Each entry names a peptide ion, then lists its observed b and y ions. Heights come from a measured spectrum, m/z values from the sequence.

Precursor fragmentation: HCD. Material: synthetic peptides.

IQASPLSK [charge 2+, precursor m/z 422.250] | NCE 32
147.113 100 y1
234.145 77 y2
242.150 21 b2
347.229 34 y3
400.219 36 b4
444.282 33 y4
497.272 17 b5
531.314 15 y5
602.351 43 y6
730.409 13 y7

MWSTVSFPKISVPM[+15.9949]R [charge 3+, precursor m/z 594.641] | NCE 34
175.119 71 y1
318.127 40 b2
419.207 26 y3
423.747 14 y7 2+
472.273 39 y8 2+
589.324 22 y10 2+
605.308 53 y5
638.858 18 y11 2+
689.382 41 y12 2+
718.392 57 y6
732.898 90 y13 2+
825.937 47 y14 2+
846.487 18 y7
943.539 100 y8
1090.608 14 y9

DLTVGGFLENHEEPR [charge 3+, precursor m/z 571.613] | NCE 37
175.119 22 y1
229.118 44 b2
272.172 100 y2
330.166 19 b3
334.162 6 y5 2+
391.183 8 y6 2+
401.214 15 y3
429.234 1 b4
455.704 6 y7 2+
512.246 17 y8 2+
530.257 21 y4
585.781 8 y9 2+
614.291 11 y10 2+
642.802 44 y11 2+
667.316 22 y5
692.336 10 y12 2+
742.860 4 y13 2+
781.359 29 y6
910.401 34 y7
1023.485 16 y8
1170.554 2 y9
1227.575 2 y10
1284.597 10 y11